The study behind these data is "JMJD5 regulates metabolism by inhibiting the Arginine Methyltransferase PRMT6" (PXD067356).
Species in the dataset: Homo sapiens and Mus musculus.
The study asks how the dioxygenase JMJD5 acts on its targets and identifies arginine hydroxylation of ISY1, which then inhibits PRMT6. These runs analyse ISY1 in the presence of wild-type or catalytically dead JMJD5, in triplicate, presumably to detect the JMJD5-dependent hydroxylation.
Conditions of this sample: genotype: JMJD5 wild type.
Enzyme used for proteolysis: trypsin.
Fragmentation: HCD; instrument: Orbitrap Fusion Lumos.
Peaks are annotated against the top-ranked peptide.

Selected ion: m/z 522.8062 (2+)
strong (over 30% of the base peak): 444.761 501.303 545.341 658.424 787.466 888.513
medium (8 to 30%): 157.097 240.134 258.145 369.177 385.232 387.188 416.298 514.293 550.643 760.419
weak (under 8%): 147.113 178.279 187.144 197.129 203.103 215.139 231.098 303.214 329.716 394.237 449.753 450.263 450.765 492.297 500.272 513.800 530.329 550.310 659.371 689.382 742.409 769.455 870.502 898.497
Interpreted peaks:
y1: 147.11
y2: 303.21
y3: 416.30
y4: 545.34
y5: 658.42
y5²⁺: 329.72
y6: 787.47
y6²⁺: 394.24
y7: 888.51
y7²⁺: 444.76
b1: 157.10
b2: 258.15
b3: 387.19
b4: 500.27
b7: 898.50
b7²⁺: 449.75
y6-H2O: 769.46
y6-H2O²⁺: 385.23
y7-H2O: 870.50
b2-H2O: 240.13
b3-H2O: 369.18
p-H2O²⁺: 513.80
p-NH3²⁺: 514.29
int(TE-CO): 203.10
int(TE): 231.10
Proposed sequence: (+43.01)-ITEIELRK
Probability: 85%
Elemental formula: C45H81N13O15 | Monoisotopic mass: 1043.5975 Da | Explained intensity: 79% | Bonds covered: 7 of 7 | From protein: Cleavage and polyadenylation specificity factor subunit 2 (CPSF2, Q9P2I0) | Protein positions: 376-383 | Protein's organism: Homo sapiens | Precursor neutral mass: 1043.598 Da | Order not fixed by the main ion series: none